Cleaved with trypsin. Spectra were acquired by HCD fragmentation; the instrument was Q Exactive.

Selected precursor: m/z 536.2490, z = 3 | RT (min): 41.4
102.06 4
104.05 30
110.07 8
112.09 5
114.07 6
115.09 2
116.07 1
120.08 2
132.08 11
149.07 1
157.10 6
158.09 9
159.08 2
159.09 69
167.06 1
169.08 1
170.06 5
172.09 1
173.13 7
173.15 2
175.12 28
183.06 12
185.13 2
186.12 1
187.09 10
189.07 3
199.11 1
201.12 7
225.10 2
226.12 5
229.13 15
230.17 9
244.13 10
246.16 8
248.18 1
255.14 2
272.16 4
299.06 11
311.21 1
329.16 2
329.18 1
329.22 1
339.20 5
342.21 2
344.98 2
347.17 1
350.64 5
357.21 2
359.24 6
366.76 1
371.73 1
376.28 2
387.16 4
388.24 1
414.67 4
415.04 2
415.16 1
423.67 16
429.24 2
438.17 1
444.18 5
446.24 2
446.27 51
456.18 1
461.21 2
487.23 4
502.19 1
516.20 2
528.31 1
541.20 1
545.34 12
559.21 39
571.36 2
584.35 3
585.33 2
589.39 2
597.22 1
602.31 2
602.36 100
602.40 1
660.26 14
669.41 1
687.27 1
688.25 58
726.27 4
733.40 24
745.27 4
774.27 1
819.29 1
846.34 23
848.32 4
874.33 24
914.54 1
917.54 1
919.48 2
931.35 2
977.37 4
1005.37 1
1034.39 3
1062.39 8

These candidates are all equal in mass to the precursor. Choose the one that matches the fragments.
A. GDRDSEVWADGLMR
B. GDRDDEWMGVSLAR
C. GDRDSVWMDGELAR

Final answer: B, GDRDDEWMGVSLAR. Matched b and y ions per candidate: 4 for A, 15 for B and 5 for C.

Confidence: 99%
Peak annotations: y1 (175.12), y2 (246.16), y3 (359.24), y4 (446.27), y5 (545.34), y6 (602.36), y7 (733.40), y8 (919.48), b3 (329.16), b4 (444.18), b5 (559.21), b6 (688.25), b7 (874.33), b8 (1005.37), b9 (1062.39), y1-NH3 (158.09), y2-NH3 (229.13), y3-NH3 (342.21), y4-NH3 (429.24), y5-NH3 (528.31), y6-H2O (584.35), y6-NH3 (585.33), b5-H2O (541.20), a6 (660.26), a7 (846.34), a8 (977.37), internal-GV (157.10), internal-SL-CO (173.13), internal-LA (185.13), internal-MG (189.07), internal-SL (201.12), internal-GVS-H2O (226.12), internal-GVS (244.13), internal-SLA (272.16), internal-GVSL (357.21), internal-DRD (387.16), internal-DRDD (502.19), internal-RDDE (516.20), Imm-E (102.06), Imm-M (104.05), Imm-R-NH3 (112.09), Imm-W (159.09)